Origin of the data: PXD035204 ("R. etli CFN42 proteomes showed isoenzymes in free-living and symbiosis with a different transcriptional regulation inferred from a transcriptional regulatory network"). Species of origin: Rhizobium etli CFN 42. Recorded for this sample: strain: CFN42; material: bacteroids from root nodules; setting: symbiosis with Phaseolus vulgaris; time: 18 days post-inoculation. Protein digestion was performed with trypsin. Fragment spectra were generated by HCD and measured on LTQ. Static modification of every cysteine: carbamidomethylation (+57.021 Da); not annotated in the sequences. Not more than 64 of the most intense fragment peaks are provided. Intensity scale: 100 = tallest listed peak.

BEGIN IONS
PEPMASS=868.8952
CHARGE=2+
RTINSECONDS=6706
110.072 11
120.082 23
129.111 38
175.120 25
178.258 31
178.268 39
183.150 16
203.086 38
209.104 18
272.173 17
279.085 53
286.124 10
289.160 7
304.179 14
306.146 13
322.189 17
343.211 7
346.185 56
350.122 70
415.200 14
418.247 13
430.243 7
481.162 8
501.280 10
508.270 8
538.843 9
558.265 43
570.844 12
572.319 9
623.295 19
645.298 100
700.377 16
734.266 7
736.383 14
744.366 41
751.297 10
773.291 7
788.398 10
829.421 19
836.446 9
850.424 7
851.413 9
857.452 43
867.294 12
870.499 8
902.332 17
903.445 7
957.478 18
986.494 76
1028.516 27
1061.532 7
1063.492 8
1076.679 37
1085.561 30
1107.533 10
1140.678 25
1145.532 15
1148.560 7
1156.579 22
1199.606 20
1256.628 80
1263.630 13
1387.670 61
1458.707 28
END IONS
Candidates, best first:
1) M[Oxidation]MAMGNVELVSPDGNR | 0.55
2) MM[Oxidation]AMGNVELVSPDGNR | 0.45
The peaks do not settle the modification site.
Protein's organism: Rhizobium etli
Observed mass: 1735.776 Da
Peaks accounted for (best match): 175.12: y1+, 289.16: y2+, 346.19: y3+, 558.27: y5+, 645.30: y6+, 744.37: y7+, 857.45: y8+, 986.49: y9+, 1085.56: y10+, 1199.61: y11+, 1256.63: y12+, 1387.67: y13+, 1458.71: y14+, 279.09: b2+, 350.12: b3+, 481.16: b4+, 751.30: b7+, 286.12: b3-CH4SO+, 734.27: b7-NH3+, 203.09: internal MA